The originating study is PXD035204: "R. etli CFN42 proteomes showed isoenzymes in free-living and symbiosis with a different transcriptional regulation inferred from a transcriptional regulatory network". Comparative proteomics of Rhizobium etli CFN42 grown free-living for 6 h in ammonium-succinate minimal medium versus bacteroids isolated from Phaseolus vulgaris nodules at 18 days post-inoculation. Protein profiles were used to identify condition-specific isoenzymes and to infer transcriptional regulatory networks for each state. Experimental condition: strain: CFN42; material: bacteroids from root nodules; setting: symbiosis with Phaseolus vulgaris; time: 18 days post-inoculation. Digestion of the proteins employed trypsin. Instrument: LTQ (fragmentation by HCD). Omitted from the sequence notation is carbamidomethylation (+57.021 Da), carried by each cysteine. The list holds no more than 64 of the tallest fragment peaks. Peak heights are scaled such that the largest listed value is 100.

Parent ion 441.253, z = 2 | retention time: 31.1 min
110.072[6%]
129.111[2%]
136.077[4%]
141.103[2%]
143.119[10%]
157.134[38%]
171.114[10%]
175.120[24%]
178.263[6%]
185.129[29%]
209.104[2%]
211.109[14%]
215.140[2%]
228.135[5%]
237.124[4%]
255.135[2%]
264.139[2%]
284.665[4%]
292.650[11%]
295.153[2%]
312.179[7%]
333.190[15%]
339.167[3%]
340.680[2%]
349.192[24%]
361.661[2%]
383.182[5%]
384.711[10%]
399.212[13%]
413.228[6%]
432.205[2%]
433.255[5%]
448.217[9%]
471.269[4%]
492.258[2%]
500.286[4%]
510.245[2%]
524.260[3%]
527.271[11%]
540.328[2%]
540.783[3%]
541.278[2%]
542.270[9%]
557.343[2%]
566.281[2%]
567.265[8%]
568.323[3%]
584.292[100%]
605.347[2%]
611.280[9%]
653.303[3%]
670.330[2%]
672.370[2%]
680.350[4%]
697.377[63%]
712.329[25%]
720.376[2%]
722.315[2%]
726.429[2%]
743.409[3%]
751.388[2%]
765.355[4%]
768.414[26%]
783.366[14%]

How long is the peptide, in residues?
8 residues.

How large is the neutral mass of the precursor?
880.491 Da; that is (m/z − 1.00728) times 2.

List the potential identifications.
LAIGQSHR
Probability: 0.99
Alternatives: none close

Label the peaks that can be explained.
110.072 imm. H; 143.119 int. IG-CO; 157.134 a2; 171.114 int. IG; 175.120 y1; 185.129 b2; 255.135 y4-H2O^2+; 264.139 y4^2+; 292.650 y5^2+; 295.153 y2-NH3; 312.179 y2; 340.680 y6-NH3^2+; 349.192 y6^2+; 384.711 y7^2+; 399.212 y3; 510.245 y4-NH3; 527.271 y4; 566.281 y5-H2O; 567.265 y5-NH3; 584.292 y5; 680.350 y6-NH3; 697.377 y6; 751.388 y7-NH3; 768.414 y7

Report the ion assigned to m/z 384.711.
m/z 384.711 is y7^2+: the last 7 residues (AIGQSHR), charge 2+.

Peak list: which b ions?
b2.

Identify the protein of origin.
Probable transcriptional regulator protein, TetR family (RHE_CH02745, Q2K6M1), residues 115 to 122.